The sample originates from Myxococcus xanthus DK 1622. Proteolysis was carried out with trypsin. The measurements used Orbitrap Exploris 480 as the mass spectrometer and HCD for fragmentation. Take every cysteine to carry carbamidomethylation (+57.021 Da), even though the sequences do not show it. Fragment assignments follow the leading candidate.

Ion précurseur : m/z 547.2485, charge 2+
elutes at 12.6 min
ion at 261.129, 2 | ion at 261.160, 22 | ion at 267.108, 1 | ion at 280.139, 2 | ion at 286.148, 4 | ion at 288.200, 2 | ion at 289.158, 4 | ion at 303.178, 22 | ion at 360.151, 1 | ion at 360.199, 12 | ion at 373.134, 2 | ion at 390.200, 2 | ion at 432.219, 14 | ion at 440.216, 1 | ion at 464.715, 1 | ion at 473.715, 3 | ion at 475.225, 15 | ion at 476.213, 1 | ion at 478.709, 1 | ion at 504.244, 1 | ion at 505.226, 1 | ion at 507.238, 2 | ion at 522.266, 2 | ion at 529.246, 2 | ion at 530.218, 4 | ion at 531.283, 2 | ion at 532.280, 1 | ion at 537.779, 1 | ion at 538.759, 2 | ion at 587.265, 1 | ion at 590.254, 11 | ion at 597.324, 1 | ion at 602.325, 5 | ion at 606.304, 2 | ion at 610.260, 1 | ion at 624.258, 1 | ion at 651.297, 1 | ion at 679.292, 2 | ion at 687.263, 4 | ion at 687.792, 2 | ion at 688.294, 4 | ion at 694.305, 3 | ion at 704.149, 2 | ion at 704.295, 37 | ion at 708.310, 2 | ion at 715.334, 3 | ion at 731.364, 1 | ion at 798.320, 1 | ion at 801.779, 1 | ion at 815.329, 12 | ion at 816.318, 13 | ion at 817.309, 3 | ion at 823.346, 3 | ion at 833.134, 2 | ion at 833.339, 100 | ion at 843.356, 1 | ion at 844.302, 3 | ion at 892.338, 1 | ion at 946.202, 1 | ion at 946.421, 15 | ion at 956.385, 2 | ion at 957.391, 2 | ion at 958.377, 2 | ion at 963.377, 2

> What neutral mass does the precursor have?
First m/z − 1.00728, then × 2: 1092.482 Da.

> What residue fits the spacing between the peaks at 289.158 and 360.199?
A difference of 71.041 is observed; it matches alanine (A), residue mass 71.037.

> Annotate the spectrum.
289.158: y2 +NR, 360.199: y3 +A, 475.225: y4 +D, 590.254: y5 +D, 704.295: y6 +N, 833.339: y7 +E, 946.421: y8 +L, 473.715: y8^2, 261.160: b2 +FL, 390.200: b3 +E, 504.244: b4 +N, 687.263: y6-NH3, 815.329: y7-H2O, 816.318: y7-NH3, 464.715: y8-H2O^2

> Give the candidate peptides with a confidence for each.
FLENDDANR
Match probability: 99%

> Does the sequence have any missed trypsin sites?
It has none.

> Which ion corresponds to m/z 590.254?
That's y5 at m/z 590.254, in other words the last 5 residues (DDANR), charge 1+.

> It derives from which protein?
DNA-directed RNA polymerase subunit beta (rpoB, Q1D7U3), residues 692 to 700.